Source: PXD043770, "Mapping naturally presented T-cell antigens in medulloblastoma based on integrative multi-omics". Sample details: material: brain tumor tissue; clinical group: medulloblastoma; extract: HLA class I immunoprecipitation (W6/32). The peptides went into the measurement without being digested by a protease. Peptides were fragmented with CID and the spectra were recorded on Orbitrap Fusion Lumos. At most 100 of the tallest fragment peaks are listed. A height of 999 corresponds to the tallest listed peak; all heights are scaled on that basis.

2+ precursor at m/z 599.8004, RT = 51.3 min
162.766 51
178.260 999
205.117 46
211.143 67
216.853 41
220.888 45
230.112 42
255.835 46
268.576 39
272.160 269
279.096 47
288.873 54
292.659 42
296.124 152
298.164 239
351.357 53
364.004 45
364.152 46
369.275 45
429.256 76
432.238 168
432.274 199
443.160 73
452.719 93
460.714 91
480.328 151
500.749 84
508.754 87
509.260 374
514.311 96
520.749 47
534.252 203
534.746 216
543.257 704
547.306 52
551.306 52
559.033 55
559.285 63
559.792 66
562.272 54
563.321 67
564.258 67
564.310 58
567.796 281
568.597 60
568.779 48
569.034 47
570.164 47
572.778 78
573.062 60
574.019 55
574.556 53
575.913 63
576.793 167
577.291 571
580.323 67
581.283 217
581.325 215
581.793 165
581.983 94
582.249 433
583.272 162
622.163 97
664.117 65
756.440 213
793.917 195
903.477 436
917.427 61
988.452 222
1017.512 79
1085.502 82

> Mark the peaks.
211.14  b2
279.10  y2-NH3
296.12  y2
443.16  y3
480.33  b4
500.75  b8-NH3^2
509.26  b8^2
534.25  y8-H2O^2
534.75  y8-NH3^2
543.26  y8^2
567.80  parent-CH4SO^2
756.44  b6
903.48  b7
988.45  y7
1017.51  b8
1085.50  y8

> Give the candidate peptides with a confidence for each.
- IPIREFM(+15.99)NY: 0.99

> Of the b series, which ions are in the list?
b2, b4, b6, b7 and b8.